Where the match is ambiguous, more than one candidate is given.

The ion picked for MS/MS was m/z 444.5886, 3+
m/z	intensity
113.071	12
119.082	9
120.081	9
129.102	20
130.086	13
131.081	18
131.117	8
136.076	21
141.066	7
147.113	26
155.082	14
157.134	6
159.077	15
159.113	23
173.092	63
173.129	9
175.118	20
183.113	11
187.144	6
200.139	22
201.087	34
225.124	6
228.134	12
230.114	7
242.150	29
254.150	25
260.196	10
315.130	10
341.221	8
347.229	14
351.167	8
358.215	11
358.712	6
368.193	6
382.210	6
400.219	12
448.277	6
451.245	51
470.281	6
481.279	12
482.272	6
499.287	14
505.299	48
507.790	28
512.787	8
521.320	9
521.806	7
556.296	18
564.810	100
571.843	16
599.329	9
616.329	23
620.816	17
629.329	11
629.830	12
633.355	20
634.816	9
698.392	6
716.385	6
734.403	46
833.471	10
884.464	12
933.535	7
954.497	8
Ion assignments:
  129.102 y1-18
  130.086 y1-17
  131.081 a2
  141.066 b2-18
  147.113 y1
  159.077 b2
  254.150 b3-18
  260.196 y2
  341.221 internal IQV
  347.229 y3
  382.210 b4-18
  400.219 b4
  448.277 y4
  481.279 b5-18
  499.287 b5
  505.299 y5
  616.329 y6-17
  633.355 y6
  734.403 y7
  833.471 y8
Plausible peptides:
1. GTIQVVTQGTSLK | 99%
Precursor mass error: -1.2 ppm
Share of listed intensity explained: 33%
Bond coverage: 10 of 12
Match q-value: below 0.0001
Taxon: Mus musculus
Order not fixed by the main ion series: G1-T2, I3-Q4

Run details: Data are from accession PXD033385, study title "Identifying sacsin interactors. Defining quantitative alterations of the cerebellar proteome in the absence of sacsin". The study covers Homo sapiens and Mus musculus. Experimental condition: strain: C57BL/6; material: cerebellum; genotype: wild type; extract: whole tissue lysate (8 M urea); method: Orbitrap Exploris 480. Digestion: trypsin. Precursors were fragmented using HCD.